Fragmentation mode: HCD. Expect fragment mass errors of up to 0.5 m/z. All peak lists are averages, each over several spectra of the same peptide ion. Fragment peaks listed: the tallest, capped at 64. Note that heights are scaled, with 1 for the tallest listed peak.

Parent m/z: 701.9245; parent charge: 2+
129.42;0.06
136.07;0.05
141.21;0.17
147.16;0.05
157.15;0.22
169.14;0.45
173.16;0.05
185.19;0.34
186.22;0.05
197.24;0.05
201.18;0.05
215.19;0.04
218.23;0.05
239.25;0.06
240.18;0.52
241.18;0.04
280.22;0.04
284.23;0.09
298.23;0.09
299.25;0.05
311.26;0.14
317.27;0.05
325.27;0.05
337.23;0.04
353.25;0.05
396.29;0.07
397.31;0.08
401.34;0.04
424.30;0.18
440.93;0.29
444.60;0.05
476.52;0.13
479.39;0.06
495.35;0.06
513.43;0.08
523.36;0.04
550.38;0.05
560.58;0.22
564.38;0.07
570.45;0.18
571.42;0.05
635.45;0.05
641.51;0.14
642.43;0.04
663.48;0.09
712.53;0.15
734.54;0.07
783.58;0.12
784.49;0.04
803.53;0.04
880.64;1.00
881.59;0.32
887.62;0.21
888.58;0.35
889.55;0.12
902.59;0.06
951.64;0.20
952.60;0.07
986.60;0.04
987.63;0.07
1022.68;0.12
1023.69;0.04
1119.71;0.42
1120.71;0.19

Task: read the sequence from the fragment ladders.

With a charge of 2+, the precursor at m/z 701.9245 amounts to 1401.834 Da as a neutral molecule.

y series, read from the C-terminus, starting from water plus a proton (19.018):
y1 147.16: +128.14 = K/Q
y2 218.23: +71.07 = A
y3 317.27: +99.04 = V
y5 513.43: +196.16 = a gap that may be P + V (this step gives no order)
y6 570.45: +57.02 = G
y7 641.51: +71.06 = A
y8 712.53: +71.02 = A
y9 783.58: +71.05 = A
y10 880.64: +97.06 = P
y11 951.64: +71.00 = A
y12 1022.68: +71.04 = A
y13 1119.71: +97.03 = P
Subtract the last y ion from the whole peptide (MH+): 283.13 = a gap that may be P + W (this step gives no order)

Start at 1.007 (a proton) and follow the b series from the N-terminus:
b2 185.19: +184.18 = a gap that may be A + L/I, or P + S (this step gives no order)
b3 284.23: +99.04 = V
b(n) 523.36: +239.13 = a gap of unknown composition
b(n) 987.63: +464.27 = a gap of unknown composition

b 987.63 plus y 513.43 differs from the neutral mass plus two protons by 97.21 = P
b 987.63 plus y 317.27 differs from the neutral mass plus two protons by 98.95 = V

Together the steps give [184.18 Da]VPAAPAAAGPVVA(K/Q), with each open stretch written as its mass.

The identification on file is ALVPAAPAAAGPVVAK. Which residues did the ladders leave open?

184.18 = AL (calculated 184.121)
Its calculated mass is 1401.834 Da, and the precursor gives 1401.834.

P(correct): 99%
Identified fragments:
* 147.16 = y1+
* 157.15 = a2+
* 185.19 = b2+
* 201.18 = y2-NH3+
* 218.23 = y2+
* 284.23 = b3+
* 317.27 = y3+
* 353.25 = a4+
* 424.30 = a5+
* 440.93 = y10++
* 476.52 = y11++
* 513.43 = y5+
* 523.36 = b6+
* 560.58 = y13++
* 570.45 = y6+
* 571.42 = y6+ M+1
* 641.51 = y7+
* 642.43 = y7+ M+1
* 663.48 = a8+
* 712.53 = y8+
* 734.54 = a9+
* 783.58 = y9+
* 784.49 = y9+ M+1
* 880.64 = y10+
* 881.59 = y10+ M+1
* 951.64 = y11+
* 952.60 = y11+ M+1
* 987.63 = b12+
* 1022.68 = y12+
* 1023.69 = y12+ M+1
* 1119.71 = y13+
* 1120.71 = y13+ M+1